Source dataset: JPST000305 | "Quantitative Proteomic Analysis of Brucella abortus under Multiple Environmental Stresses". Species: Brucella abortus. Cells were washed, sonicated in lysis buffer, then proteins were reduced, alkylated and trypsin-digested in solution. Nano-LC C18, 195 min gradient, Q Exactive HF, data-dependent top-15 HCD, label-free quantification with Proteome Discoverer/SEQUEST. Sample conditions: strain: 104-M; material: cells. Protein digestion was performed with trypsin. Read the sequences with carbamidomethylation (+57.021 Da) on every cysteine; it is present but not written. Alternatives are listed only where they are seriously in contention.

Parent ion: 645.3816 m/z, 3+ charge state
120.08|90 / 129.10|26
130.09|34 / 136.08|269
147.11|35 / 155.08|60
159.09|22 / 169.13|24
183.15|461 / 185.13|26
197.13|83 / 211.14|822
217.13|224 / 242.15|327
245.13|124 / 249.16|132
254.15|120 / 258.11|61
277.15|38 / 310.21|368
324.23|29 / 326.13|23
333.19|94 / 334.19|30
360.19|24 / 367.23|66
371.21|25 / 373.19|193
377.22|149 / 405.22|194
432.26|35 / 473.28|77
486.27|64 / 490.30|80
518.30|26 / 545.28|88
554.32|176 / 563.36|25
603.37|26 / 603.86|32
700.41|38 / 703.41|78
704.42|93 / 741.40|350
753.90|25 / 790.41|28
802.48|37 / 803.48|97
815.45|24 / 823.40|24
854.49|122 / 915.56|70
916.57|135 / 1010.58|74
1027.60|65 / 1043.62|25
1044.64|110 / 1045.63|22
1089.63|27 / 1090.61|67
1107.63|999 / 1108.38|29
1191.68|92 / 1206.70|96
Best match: AGIYIPIVPGVLPVHNFK
Chance of being right: 99%
Modified residues: none
Chemical formula: C95H148N22O21
Monoisotopic mass: 1933.1189 Da
Mass error: +2.1 ppm
Bonds covered: 10 of 17
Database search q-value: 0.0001
From protein: Methylenetetrahydrofolate reductase (metF, Q57C59)
Location: 201-218
Precursor neutral mass: 1933.123 Da
Identified fragments:
120.08|90 immonium F / 129.10|26 y1-18
130.09|34 y1-17 / 136.08|269 immonium Y
147.11|35 y1 / 155.08|60 int. PG
159.09|22 unassigned / 169.13|24 int. VP-28
183.15|461 int. IP-28 / 185.13|26 unassigned
197.13|83 int. VP / 211.14|822 int. IP
217.13|224 unassigned / 242.15|327 b3
245.13|124 unassigned / 249.16|132 unassigned
254.15|120 int. VPG / 258.11|61 unassigned
277.15|38 y2-17 / 310.21|368 int. PIV
324.23|29 int. IPI / 326.13|23 unassigned
333.19|94 unassigned / 334.19|30 int. PVH
360.19|24 unassigned / 367.23|66 int. IVPG
371.21|25 unassigned / 373.19|193 unassigned
377.22|149 a4 / 405.22|194 b4
432.26|35 unassigned / 473.28|77 unassigned
486.27|64 unassigned / 490.30|80 a5
518.30|26 b5 / 545.28|88 y4
554.32|176 y10^2 / 563.36|25 unassigned
603.37|26 unassigned / 603.86|32 y11^2
700.41|38 y13-17^2 / 703.41|78 unassigned
704.42|93 unassigned / 741.40|350 y6
753.90|25 unassigned / 790.41|28 unassigned
802.48|37 unassigned / 803.48|97 unassigned
815.45|24 unassigned / 823.40|24 unassigned
854.49|122 y7 / 915.56|70 unassigned
916.57|135 unassigned / 1010.58|74 y9
1027.60|65 unassigned / 1043.62|25 unassigned
1044.64|110 unassigned / 1045.63|22 unassigned
1089.63|27 unassigned / 1090.61|67 y10-17
1107.63|999 y10 / 1108.38|29 unassigned
1191.68|92 unassigned / 1206.70|96 y11